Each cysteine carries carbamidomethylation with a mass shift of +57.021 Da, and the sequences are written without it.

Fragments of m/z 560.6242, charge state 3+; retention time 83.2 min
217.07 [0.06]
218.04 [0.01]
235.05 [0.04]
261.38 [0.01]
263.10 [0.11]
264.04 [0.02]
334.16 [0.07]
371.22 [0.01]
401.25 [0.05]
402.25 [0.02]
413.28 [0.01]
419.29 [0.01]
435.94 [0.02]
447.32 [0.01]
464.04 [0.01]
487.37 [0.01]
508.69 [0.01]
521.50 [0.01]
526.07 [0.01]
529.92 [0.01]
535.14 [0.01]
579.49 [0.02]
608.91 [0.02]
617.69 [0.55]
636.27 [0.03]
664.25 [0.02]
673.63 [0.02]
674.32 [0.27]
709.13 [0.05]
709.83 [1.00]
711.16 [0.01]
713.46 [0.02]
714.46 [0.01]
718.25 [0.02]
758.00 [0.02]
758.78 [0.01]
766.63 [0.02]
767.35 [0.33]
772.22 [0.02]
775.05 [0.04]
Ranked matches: {"FDALCGFRPVKQIE": "near certain, 99%"}
Elemental formula: C76H118N20O21S | Error: +0.4 ppm | Explained intensity: 81% | Bonds covered: 4 of 13 | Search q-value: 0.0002 | Species: Schizosaccharomyces pombe
Interpreted peaks: 235.05 is a2; 263.10 is b2; 334.16 is b3; 617.69 is y10^2; 636.27 is a6; 674.32 is y11^2; 709.83 is y12^2; 713.46 is y6; 714.46 is y6 iso1; 767.35 is y13^2 or b13^2

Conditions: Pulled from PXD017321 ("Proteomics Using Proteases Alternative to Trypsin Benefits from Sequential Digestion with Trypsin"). Species of origin: Schizosaccharomyces pombe OY26. Sample conditions: strain: oy26; material: whole cell lysate; extract: in-gel digest with GluC. Peptides were produced with Glu-C as the protease. Fragmentation was carried out by CID, with LTQ Orbitrap Elite as the instrument. Fragment tolerance: 0.5 m/z.